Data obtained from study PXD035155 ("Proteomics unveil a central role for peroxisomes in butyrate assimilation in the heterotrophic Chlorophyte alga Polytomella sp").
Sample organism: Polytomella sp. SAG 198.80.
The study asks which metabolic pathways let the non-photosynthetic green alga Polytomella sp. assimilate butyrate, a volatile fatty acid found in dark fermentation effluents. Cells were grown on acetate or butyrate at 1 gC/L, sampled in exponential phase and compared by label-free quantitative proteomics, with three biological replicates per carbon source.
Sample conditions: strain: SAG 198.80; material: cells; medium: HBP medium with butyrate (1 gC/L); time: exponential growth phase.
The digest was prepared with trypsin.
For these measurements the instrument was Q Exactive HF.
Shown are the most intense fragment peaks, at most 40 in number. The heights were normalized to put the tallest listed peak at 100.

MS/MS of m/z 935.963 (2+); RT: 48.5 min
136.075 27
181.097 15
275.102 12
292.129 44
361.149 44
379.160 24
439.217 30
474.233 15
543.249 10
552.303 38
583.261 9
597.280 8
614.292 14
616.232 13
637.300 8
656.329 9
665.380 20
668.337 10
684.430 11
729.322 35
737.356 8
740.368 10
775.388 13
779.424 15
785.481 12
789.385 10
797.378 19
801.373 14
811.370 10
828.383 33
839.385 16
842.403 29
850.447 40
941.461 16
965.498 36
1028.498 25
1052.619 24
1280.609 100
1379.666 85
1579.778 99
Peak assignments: 439.217: y3 +YEK; 552.303: y4 +I; 665.380: y5 +I; 779.424: y6 +N; 965.498: y7 +W; 1280.609: y10 +DAE; 1379.666: y11 +V; 1579.778: y13 +SI; 292.129: b2 +YQ; 379.160: b3 +S; 275.102: b2-NH3; 361.149: b3-H2O; 474.233: b4-H2O; 543.249: int. EWNI; 136.075: immonium Y
Call: YQSIVDAEWNIIYEK
Certainty: secure
Mods: none
Monoisotopic mass: 1869.9149 Da
Bond coverage: 9 of 14
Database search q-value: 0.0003
Protein: T-complex protein 1 subunit eta (PPAR00522_LOCUS4952, A0A7S0UPR3)
Location: 269-283